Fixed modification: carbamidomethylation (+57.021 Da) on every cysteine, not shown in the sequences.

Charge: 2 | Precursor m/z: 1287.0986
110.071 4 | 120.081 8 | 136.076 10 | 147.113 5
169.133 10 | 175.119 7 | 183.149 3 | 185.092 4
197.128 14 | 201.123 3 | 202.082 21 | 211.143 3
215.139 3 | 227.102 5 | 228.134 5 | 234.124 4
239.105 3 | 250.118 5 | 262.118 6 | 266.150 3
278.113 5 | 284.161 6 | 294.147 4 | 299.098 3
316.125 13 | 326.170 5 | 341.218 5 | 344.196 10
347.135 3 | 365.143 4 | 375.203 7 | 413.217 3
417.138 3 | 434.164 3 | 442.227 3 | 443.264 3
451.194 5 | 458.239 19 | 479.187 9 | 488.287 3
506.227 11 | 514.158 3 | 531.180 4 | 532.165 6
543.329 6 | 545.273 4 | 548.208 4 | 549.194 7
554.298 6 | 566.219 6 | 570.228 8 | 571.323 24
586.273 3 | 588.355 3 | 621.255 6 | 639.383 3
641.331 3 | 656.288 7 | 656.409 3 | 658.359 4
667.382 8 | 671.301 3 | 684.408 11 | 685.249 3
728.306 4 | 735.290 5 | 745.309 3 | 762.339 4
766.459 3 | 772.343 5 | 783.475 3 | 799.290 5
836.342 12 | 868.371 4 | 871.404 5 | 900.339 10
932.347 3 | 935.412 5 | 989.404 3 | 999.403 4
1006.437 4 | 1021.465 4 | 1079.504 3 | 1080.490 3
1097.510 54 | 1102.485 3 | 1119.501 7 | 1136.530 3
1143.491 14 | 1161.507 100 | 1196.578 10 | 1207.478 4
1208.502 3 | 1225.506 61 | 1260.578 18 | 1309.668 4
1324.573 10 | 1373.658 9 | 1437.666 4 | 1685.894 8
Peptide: SNNYSPVFNLLVPEVTNDM[Oxidation]EM[Oxidation]K - high, 99%
Formula: C111H173N27O39S2
Theoretical neutral mass: 2572.1825 Da
Precursor mass error: +0.0 ppm
Matched intensity: 62%
Bonds covered: 15 of 21
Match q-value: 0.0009
Protein match: SFRICE_007288 (LOC118263283, A0A2H1V2J8)
Location: 113-134
Organism: Spodoptera frugiperda
Neutral mass: 2572.183 Da
Fragment assignments: [(147.113, "y1"), (294.147, "y2"), (570.228, "y4"), (685.249, "y5"), (799.290, "y6"), (900.339, "y7"), (999.403, "y8"), (1225.506, "y10"), (1324.573, "y11"), (1437.666, "y12"), (202.082, "b2"), (316.125, "b3"), (479.187, "b4"), (566.219, "b5"), (762.339, "b7"), (1136.530, "b10"), (506.227, "y4-CH4SO"), (621.255, "y5-CH4SO"), (836.342, "y7-CH4SO"), (935.412, "y8-CH4SO"), (1161.507, "y10-CH4SO"), (1207.478, "y10-H2O"), (1260.578, "y11-CH4SO"), (1373.658, "y12-CH4SO"), (299.098, "b3-NH3"), (548.208, "b5-H2O"), (549.194, "b5-NH3"), (745.309, "b7-NH3"), (1006.437, "b9-NH3"), (1119.501, "b10-NH3"), (451.194, "a4"), (266.150, "internal SPV-H2O"), (284.161, "internal SPV"), (326.170, "internal VPE"), (341.218, "internal NLL"), (344.196, "internal PVF"), (347.135, "internal NYS-H2O"), (365.143, "internal NYS"), (375.203, "internal FNL"), (458.239, "internal PVFN"), (488.287, "internal FNLL"), (571.323, "internal PVFNL"), (656.288, "internal PEVTND"), (684.408, "internal PVFNLL"), (120.081, "Imm-F"), (136.076, "Imm-Y")]

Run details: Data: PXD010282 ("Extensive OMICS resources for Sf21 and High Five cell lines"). Species listed for the study: Spodoptera frugiperda and Trichoplusia ni. The protein sample was treated with trypsin for digestion. Note that fragments of known charge are reported as if singly charged.